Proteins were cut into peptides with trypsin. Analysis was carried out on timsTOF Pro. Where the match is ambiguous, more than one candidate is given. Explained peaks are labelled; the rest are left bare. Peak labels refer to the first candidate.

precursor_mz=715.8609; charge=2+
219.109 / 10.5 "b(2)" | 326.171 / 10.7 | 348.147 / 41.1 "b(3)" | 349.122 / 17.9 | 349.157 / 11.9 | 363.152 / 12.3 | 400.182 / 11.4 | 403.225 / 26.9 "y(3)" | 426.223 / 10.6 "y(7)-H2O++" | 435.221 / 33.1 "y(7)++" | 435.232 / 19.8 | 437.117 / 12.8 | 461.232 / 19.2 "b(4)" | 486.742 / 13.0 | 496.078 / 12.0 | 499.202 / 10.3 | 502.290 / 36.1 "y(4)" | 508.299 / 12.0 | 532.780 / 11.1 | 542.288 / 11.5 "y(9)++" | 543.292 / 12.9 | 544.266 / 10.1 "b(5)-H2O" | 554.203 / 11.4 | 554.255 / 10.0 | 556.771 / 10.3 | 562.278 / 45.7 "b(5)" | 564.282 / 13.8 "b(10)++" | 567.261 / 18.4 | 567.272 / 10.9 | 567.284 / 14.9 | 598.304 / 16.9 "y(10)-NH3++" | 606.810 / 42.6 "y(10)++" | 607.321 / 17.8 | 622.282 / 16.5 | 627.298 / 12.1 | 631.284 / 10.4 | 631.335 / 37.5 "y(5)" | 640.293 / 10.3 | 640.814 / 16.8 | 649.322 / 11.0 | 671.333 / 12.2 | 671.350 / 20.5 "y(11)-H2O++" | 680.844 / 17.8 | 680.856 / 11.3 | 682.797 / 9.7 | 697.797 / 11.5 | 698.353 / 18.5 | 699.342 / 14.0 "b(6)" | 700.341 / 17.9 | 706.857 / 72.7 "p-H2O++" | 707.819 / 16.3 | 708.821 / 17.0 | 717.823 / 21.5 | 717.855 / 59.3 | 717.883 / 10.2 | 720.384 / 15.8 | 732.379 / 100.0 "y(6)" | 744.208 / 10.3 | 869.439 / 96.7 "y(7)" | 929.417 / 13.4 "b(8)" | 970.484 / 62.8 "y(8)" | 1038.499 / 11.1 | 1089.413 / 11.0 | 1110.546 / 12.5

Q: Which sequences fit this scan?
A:
1. AFELTHTEVVER (confidence 99%)

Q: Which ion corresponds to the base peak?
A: The annotation at m/z 732.379 is y(6), which stands for the last 6 residues (TEVVER), charge 1+.

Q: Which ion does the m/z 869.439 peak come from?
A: The annotation at m/z 869.439 is y(7), which stands for the last 7 residues (HTEVVER), charge 1+.

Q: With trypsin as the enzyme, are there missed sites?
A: There are none.

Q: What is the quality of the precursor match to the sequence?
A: Taking 715.8673 as the calculated m/z, the error equals -9.0 ppm.